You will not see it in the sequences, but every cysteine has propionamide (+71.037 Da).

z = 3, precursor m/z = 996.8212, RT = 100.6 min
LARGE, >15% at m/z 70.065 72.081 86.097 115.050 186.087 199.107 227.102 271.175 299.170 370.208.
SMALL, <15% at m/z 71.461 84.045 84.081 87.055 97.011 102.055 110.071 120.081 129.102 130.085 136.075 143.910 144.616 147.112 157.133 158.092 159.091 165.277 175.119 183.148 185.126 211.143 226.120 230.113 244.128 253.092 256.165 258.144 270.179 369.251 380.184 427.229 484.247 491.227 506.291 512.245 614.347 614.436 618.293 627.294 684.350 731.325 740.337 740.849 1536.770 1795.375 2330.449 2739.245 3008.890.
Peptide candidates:
  [+43.0058]-AALAGGTTM[+15.9949]IIDHVVPEPESSLTEAYEK	uncertain
Fragment ions: imm P at 70.07 | imm V at 72.08 | imm E-18 at 84.05 | imm K-17 at 84.08 | imm L/I at 86.10 | a1 at 87.06 | imm E at 102.06 | imm H at 110.07 | b1 at 115.05 | y1-18 at 129.10 | y1-17 at 130.09 | imm Y at 136.08 | y1 at 147.11 | int(AL-28) at 157.13 | a2 at 158.09 | int(AL) at 185.13 | b2 at 186.09 | int(PE-28) at 199.11 | int(PE) at 227.10 | int(DH) at 253.09 | int(ALA) at 256.17 | y2-18 at 258.14 | a3 at 271.18 | b3 at 299.17 | b4 at 370.21 | b5 at 427.23 | b6 at 484.25 | y11-18^2+ at 618.29 | y11^2+ at 627.29 | y6 at 740.34

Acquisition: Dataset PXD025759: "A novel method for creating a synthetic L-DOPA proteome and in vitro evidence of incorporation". Biological source: Homo sapiens. Recorded for this sample: strain: SH-SY5Y; material: cell lysate tryptic digest (pooled, untreated cells); treatment: tyrosinase conversion; dose: tyrosinase:peptide 1:1. Proteolysis was carried out with trypsin. MS/MS acquired on Q Exactive.